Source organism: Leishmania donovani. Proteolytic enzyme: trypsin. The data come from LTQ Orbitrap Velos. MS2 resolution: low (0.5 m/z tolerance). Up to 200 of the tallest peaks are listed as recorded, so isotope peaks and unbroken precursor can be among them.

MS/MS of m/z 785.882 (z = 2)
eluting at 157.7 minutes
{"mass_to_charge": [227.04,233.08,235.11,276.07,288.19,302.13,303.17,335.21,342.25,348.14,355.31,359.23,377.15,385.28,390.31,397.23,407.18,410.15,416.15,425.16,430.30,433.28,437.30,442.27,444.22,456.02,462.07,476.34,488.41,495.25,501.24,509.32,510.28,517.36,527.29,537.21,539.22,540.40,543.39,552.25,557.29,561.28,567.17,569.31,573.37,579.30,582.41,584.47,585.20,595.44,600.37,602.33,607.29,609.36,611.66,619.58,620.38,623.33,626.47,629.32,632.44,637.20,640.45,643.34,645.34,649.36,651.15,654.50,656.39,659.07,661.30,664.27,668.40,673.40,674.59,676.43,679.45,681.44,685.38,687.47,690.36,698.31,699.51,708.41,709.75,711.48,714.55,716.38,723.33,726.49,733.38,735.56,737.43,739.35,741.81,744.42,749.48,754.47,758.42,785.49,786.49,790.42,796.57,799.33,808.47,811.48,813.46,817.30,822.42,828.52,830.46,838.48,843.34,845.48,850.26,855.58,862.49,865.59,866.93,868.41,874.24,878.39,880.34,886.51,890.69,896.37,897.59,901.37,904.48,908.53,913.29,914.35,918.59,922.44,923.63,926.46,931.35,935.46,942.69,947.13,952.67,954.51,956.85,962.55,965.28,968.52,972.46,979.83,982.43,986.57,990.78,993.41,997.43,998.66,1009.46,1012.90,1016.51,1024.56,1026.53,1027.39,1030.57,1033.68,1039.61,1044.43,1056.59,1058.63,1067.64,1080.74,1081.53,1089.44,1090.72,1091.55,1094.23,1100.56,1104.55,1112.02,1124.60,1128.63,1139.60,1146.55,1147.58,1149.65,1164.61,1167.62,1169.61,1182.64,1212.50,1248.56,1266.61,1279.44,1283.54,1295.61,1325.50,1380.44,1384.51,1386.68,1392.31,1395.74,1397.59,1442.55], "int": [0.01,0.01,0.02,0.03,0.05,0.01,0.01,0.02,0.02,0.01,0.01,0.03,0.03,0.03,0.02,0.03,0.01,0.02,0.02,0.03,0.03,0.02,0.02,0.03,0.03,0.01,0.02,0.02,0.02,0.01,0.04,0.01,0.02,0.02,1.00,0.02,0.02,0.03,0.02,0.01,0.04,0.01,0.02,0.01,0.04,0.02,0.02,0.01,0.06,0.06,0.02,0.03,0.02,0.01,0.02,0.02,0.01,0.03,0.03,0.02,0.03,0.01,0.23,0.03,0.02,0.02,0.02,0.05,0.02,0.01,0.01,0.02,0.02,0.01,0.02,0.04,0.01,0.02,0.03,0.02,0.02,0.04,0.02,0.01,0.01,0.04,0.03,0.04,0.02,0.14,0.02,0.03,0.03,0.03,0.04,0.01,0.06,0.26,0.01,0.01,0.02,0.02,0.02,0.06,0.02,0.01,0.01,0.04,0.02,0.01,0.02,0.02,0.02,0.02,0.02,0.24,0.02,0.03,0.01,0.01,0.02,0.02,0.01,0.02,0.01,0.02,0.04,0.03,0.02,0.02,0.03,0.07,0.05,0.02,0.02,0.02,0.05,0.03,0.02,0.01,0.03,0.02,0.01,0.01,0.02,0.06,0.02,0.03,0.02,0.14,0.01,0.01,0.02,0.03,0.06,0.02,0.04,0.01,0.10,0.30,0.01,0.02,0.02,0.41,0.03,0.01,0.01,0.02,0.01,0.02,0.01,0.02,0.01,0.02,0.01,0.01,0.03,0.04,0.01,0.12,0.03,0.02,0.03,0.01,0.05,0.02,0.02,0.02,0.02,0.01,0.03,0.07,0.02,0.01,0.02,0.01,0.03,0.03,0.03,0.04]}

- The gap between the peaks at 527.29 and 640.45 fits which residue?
  Between the peaks lies a gap of 113.16, matching leucine or isoleucine (L/I), for which the residue mass is 113.08.

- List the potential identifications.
  GGYFC[Carbamidomethyl]MTNLPAALR (confident)

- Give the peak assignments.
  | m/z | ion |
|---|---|
| 288.19 | y2 |
| 359.23 | y3 |
| 430.30 | y4 |
| 527.29 | y5 |
| 640.45 | y6 |
| 754.47 | y7 |
| 855.58 | y8 |
| 986.57 | y9 |
| 1146.55 | y10 |
| 425.16 | b4 |
| 585.20 | b5 |
| 716.38 | b6 |
| 817.30 | b7 |
| 931.35 | b8 |
| 1044.43 | b9 |
| 1283.54 | b12 |
| 342.25 | y3-NH3 |
| 737.43 | y7-NH3 |
| 838.48 | y8-NH3 |
| 968.52 | y9-H2O |
| 1128.63 | y10-H2O |
| 698.31 | b6-H2O |
| 799.33 | b7-H2O |
| 913.29 | b8-H2O |
| 914.35 | b8-NH3 |
| 1026.53 | b9-H2O |
| 1027.39 | b9-NH3 |
| 397.23 | a4 |
| 557.29 | a5 |
| 699.51 | b6-H2O 13C |
| 1147.58 | y10 13C |